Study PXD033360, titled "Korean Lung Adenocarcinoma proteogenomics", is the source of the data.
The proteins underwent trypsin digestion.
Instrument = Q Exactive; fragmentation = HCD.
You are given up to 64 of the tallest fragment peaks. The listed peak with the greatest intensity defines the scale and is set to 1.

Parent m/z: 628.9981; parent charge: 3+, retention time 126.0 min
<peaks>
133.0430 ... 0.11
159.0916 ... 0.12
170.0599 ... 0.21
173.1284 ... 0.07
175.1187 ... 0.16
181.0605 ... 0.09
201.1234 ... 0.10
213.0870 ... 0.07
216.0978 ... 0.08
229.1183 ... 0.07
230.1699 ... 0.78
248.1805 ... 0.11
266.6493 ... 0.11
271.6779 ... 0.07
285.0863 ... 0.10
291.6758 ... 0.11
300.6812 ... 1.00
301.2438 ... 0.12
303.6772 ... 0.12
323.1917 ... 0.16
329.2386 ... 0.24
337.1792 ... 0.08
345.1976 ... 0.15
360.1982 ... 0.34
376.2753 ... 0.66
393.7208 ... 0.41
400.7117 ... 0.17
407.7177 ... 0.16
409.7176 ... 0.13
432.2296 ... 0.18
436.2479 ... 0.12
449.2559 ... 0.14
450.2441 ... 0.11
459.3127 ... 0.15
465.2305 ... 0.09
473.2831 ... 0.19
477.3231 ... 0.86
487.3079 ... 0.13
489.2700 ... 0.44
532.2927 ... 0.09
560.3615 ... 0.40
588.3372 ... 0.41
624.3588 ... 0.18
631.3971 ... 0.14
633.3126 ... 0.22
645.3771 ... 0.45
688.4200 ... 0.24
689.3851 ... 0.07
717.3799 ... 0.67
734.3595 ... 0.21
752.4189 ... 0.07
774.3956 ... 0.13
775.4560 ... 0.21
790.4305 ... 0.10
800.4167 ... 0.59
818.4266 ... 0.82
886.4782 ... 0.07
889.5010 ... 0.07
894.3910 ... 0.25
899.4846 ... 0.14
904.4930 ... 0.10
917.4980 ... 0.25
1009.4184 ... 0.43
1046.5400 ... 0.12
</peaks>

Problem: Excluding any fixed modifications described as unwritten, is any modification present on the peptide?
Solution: Yes, record a TMT 6/10/11-plex tag on the N-terminus, carbamidomethylation on C2, oxidation on M11 and a TMT 6/10/11-plex tag on K13.

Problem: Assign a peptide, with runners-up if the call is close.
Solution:
#1 [+229.1629]-VC[+57.0215]VETVESGAM[+15.9949]TK[+229.1629]: secure

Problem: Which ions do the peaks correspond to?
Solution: 133.04 = imm(C(cam)); 216.10 = internal-SGA; 230.17 = tag ion; 301.24 = a1; 303.68 = y3-18^2+; 329.24 = b1; 376.28 = y1; 459.31 = y2-18; 477.32 = y2; 489.27 = b2; 560.36 = y3-64; 588.34 = b3; 624.36 = y3; 631.40 = y4-64; 688.42 = y5-64; 689.39 = a4; 717.38 = b4; 752.42 = y5; 775.46 = y6-64; 790.43 = a5; 800.42 = b5-18; 818.43 = b5; 889.50 = a6; 899.48 = b6-18; 904.49 = y7-64; 917.50 = b6; 1046.54 = b7

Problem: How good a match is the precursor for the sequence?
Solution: Theoretical m/z = 628.9986, thus error = -0.7 ppm.

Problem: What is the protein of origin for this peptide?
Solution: Isocitrate dehydrogenase [NADP], mitochondrial (IDH2, P48735), residues 401 to 413.

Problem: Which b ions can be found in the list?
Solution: b1, b2, b3, b4, b5, b6 and b7.

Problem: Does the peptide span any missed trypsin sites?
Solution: It has none.